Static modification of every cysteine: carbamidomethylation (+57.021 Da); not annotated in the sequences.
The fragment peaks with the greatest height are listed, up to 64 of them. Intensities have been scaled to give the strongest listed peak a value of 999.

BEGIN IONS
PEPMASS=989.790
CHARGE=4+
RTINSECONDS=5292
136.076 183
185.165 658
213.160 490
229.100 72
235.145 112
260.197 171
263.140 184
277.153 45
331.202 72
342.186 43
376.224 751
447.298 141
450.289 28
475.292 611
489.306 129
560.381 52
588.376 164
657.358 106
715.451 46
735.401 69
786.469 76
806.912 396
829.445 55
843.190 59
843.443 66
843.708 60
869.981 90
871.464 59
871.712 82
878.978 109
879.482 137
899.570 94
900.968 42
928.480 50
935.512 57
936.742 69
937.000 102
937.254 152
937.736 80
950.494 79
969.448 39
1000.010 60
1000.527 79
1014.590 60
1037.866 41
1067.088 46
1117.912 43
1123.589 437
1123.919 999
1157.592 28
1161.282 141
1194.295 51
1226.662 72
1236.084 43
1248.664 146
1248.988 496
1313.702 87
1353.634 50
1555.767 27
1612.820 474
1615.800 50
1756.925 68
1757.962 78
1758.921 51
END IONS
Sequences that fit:
1. VIYVLPMLTIKEDKGTGVVTSVPSDSPDDIAALRDLK - very likely, 90%
Chemical formula: C176H295N43O57S
Calculated mass: 3955.1228 Da
Bonds covered: 13 of 36
Precursor neutral mass: 3955.131 Da
Annotation:
m/z 260.197: y2 +LK
m/z 715.451: y6
m/z 899.570: y8 +IA
m/z 450.289: y8++
m/z 1014.590: y9 +D
m/z 1226.662: y11 +PD
m/z 1313.702: y12 +S
m/z 657.358: y12++
m/z 1612.820: y15 +PSD
m/z 806.912: y15++
m/z 950.494: y18++ +TSV
m/z 1000.010: y19++ +V
m/z 1123.589: y32+++
m/z 1161.282: y33+++ +L
m/z 1194.295: y34+++ +V
m/z 1248.664: y35+++ +Y
m/z 213.160: b2 +VI
m/z 376.224: b3 +Y
m/z 475.292: b4 +V
m/z 588.376: b5 +L
m/z 185.165: a2
m/z 447.298: a4
m/z 560.381: a5
m/z 229.100: int(PM)
m/z 235.145: int(YV-CO)
m/z 263.140: int(YV)
m/z 277.153: int(IY)
m/z 342.186: int(LPM)
m/z 489.306: int(IYVL)
m/z 136.076: immonium Y
m/z 1123.919: y32+++ isotope

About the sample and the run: Sample origin: Homo sapiens. Recorded for this sample: extract: whole proteome; method: triplex SILAC (light/medium/heavy), basic reversed-phase fractionation, Q Exactive; silac mix: light DMSO, medium lenalidomide 1 uM, heavy lenalidomide 10 uM; fraction: 07. Proteolytic enzyme: trypsin. Peptides were fragmented with HCD.